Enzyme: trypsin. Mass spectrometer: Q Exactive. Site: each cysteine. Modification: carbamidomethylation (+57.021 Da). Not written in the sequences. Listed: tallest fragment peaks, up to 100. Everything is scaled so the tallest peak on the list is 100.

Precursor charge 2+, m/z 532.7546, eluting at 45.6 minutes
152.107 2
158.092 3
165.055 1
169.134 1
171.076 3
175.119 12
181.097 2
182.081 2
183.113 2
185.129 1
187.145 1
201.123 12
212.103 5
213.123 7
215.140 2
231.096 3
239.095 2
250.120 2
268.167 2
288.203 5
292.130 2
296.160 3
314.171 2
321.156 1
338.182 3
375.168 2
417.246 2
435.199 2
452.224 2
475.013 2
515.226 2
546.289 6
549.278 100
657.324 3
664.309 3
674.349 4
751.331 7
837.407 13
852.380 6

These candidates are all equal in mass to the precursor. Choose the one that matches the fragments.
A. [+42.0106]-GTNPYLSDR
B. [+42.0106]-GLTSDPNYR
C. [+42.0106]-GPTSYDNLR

Answer: B

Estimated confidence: firm, 99%
Labelled peaks: 158.092 -> y1-NH3 | 175.119 -> y1 | 185.129 -> a2 | 187.145 -> internal LT-CO | 212.103 -> internal PN | 213.123 -> b2 | 215.140 -> internal LT | 296.160 -> b3-H2O | 314.171 -> b3 | 321.156 -> y2-NH3 | 338.182 -> y2 | 375.168 -> internal PNY | 435.199 -> y3-NH3 | 452.224 -> y3 | 549.278 -> y4 | 664.309 -> y5 | 751.331 -> y6 | 852.380 -> y7